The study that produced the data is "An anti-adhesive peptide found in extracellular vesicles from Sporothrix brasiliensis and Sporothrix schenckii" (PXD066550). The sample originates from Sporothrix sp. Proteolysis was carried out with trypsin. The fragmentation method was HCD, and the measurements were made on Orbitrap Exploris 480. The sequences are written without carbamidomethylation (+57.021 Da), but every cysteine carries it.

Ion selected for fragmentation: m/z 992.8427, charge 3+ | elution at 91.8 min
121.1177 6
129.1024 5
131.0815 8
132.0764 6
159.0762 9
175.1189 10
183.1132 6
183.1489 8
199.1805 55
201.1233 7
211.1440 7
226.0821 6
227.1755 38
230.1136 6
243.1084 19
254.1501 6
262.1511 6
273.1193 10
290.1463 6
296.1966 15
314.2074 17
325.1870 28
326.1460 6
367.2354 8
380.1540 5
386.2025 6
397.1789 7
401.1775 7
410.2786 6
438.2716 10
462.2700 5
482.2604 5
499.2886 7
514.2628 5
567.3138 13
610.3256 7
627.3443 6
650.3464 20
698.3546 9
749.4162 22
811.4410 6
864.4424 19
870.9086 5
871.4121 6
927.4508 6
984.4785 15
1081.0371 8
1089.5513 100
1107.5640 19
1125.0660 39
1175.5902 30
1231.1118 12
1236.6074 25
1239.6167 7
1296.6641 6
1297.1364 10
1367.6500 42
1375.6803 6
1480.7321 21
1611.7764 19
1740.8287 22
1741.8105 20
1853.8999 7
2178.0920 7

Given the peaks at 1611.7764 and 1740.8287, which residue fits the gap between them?
The gap amounts to 129.0523; the matching residue is glutamate (E) at residue mass 129.0426.

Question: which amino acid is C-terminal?
Residue: arginine (R).

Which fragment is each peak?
{"y1": 175.1189, "y11": 1236.6074, "y12": 1367.6500, "y13": 1480.7321, "y14": 1611.7764, "y15": 1740.8287, "y15++": 870.9086, "y16": 1853.8999, "y16++": 927.4508, "y17++": 984.4785, "y19": 2178.0920, "y19++": 1089.5513, "y20++": 1125.0660, "y21++": 1175.5902, "y22++": 1239.6167, "y25++": 1375.6803, "b2": 227.1755, "b3": 314.2074, "b5": 499.2886, "b6": 627.3443, "y19-NH3++": 1081.0371, "y22-NH3++": 1231.1118, "b3-H2O": 296.1966, "b4-H2O": 367.2354, "b5-NH3": 482.2604, "b6-NH3": 610.3256, "a2": 199.1805, "int SA-CO": 131.0815, "int SA": 159.0762, "int LS-H2O": 183.1132, "int PL-CO": 183.1489, "int LS": 201.1233, "int PL": 211.1440, "int QT": 230.1136, "int NQ": 243.1084, "int SAN": 273.1193, "int PLN": 325.1870, "int LSAN": 386.2025, "int SANQ": 401.1775, "int PLNI": 438.2716, "int PLNIE": 567.3138, "int PLNIEM": 698.3546, "y15++ M+1": 871.4121}

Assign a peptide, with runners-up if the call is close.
{"ILSANQTAPLNIEMLMDDKDVSTSLTR": "near certain, 99%"}